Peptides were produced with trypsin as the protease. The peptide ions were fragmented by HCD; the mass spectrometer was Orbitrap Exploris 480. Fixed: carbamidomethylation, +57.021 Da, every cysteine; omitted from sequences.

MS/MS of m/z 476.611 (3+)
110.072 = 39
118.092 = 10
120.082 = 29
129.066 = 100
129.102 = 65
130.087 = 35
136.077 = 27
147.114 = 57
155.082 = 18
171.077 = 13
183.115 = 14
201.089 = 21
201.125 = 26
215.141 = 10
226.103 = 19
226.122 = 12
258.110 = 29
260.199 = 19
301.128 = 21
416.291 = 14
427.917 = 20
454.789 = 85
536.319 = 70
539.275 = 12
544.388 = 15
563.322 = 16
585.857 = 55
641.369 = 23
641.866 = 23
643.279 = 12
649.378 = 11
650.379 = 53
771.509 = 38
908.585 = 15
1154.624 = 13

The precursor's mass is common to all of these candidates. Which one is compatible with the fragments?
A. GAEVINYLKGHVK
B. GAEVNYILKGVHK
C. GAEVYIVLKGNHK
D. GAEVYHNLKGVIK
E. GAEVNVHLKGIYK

Answer: D, GAEVYHNLKGVIK.

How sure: fairly high
Ion assignments: 147.114: y1 | 260.199: y2 | 416.291: y4 | 544.388: y5 | 771.509: y7 | 908.585: y8 | 454.789: y8^2+ | 536.319: y9^2+ | 585.857: y10^2+ | 650.379: y11^2+ | 129.066: b2 | 258.110: b3 | 129.102: y1-H2O | 130.087: y1-NH3 | 641.369: y11-H2O^2+ | 641.866: y11-NH3^2+ | 201.089: internal AE | 110.072: Imm-H | 136.077: Imm-Y